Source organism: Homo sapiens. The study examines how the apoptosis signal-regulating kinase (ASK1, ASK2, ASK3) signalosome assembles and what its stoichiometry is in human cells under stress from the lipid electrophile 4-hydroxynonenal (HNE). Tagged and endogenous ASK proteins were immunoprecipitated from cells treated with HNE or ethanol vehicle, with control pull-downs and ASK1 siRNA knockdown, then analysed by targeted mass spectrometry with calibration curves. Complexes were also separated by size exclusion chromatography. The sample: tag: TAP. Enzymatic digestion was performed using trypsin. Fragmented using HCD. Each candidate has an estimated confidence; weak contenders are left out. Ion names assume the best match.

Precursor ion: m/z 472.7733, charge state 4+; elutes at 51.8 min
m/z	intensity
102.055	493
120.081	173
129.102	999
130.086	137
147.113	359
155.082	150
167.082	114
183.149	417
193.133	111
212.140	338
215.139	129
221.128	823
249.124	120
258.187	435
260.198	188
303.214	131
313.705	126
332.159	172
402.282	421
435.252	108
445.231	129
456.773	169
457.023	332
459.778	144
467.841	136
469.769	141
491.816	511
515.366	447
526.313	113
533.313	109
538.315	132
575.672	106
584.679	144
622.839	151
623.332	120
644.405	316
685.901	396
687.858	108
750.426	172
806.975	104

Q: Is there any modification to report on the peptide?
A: Reportable modification: yes; oxidation on M1.

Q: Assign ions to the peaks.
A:
mz,ion
147.113,y1
303.214,y2
402.282,y3
515.366,y4
258.187,y4^2
644.405,y5
685.901,y11^2
750.426,y12^2
806.975,y13^2
538.315,y13^3
445.231,b7^2
622.839,b10^2
129.102,y1-18
130.086,y1-17
193.133,y3-17^2
313.705,y5-18^2
435.252,y7-17^2
212.140,b2-64
456.773,prec-64^4
102.055,imm. E
457.023,prec-64^4 13C

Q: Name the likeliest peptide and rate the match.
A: M[Oxidation]KIETNRLLEELVRK, 0.99

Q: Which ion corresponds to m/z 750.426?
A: The m/z 750.426 peak is y12^2, meaning the last 12 residues (ETNRLLEELVRK), charge 2+.

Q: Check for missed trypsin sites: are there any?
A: The count is 3, after K2, R7 and R14.

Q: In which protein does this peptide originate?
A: Mitogen-activated protein kinase kinase kinase 5 (MAP3K5, Q99683), residues 1248 to 1262.

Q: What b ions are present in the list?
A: b7 and b10.